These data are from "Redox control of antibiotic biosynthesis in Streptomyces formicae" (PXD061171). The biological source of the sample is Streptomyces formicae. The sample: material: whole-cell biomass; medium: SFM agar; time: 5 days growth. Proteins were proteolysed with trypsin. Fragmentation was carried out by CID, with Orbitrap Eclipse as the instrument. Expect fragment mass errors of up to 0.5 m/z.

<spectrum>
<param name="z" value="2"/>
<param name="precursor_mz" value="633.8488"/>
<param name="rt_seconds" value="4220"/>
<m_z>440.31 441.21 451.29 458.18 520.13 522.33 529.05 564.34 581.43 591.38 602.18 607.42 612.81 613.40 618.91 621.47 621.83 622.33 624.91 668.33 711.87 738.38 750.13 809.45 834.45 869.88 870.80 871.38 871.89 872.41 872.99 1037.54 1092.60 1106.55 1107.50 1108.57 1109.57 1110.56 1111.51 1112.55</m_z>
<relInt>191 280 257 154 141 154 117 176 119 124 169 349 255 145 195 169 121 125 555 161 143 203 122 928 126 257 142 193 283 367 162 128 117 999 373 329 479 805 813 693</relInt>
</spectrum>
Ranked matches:
1. [TMTpro]-GASAFAPWR, very high
PTMs: a TMTpro tag on the N-terminus | Molecular formula: C53[13C]7H88N14[15N]2O14 | Theoretical neutral mass: 1265.6841 Da | Error: -0.9 ppm | Matched intensity: 25% | Backbone bonds with an ion: 6 of 8 | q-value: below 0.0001 | Taxon: Streptomyces formicae | Measured neutral mass: 1265.683 Da
Peak annotations: y3-H2O (440.31), y3-NH3 (441.21), y3 (458.18), b3 (520.13), y4 (529.05), b4 (591.38), prec-H2O²⁺ (624.91), b5 (738.38), b6 (809.45), y7 (834.45), b8 (1092.60)